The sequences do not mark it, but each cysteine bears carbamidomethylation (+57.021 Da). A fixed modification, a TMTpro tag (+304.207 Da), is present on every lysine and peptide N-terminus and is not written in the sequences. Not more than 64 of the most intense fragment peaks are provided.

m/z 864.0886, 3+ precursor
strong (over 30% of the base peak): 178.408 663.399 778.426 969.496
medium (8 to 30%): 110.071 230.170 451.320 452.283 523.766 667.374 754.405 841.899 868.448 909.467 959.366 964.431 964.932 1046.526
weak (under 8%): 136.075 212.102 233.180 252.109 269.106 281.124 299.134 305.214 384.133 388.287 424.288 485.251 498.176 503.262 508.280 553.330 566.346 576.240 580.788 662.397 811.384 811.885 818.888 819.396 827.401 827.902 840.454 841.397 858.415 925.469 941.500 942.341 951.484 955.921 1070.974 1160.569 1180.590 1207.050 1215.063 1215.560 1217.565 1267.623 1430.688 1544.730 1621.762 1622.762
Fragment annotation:
- y3, 663.40
- b6, 969.50
- y4, 778.43
- y1, 451.32
- b5, 868.45
- y5, 909.47
- Imm-H, 110.07
- b14^2 13C, 964.93
- b1, 452.28
- b3, 667.37
- y6^2, 523.77
- b12^2 13C, 841.90
- b4, 754.41
- b14^2, 964.43
- y6, 1046.53
- b11, 1544.73
- a6, 941.50
- precursor-NH3^3, 858.42
- y11^2 13C, 811.89
- cleaved tag, 305.21
- b12^2, 841.40
- int(PNS), 299.13
- y2, 566.35
- b2, 553.33
- b8, 1180.59
- int(HMD), 384.13
- a1, 424.29
- b14-NH3^2, 955.92
- int(NHMD), 498.18
- y11^2, 811.38
- int(NH), 252.11
- b6-H2O, 951.48
- int(PN), 212.10
- int(PNS-H2O), 281.12
- y7, 1160.57
- int(HM), 269.11
- b10, 1430.69
- b9, 1267.62
- y11 13C, 1622.76
- int(PNSYN), 576.24
- a5, 840.45
- Imm-Y, 136.08
- y7^2, 580.79
- y11, 1621.76
Best candidate: FTNSNTPNSYNHMDPDK, 99%
PTMs: only the fixed ones
Mass error: +1.0 ppm
Intensity explained: 81%
Cleavages seen: 15 of 16
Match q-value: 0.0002
From protein: Torsin-1A-interacting protein 1 (TOR1AIP1, Q5JTV8)
Location: 540-556
Measured neutral mass: 2589.244 Da

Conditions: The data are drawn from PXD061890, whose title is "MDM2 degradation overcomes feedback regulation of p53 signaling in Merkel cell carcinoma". The sample comes from Homo sapiens. The sample was digested using trypsin. Which instrument and fragmentation? Orbitrap Fusion Lumos and HCD.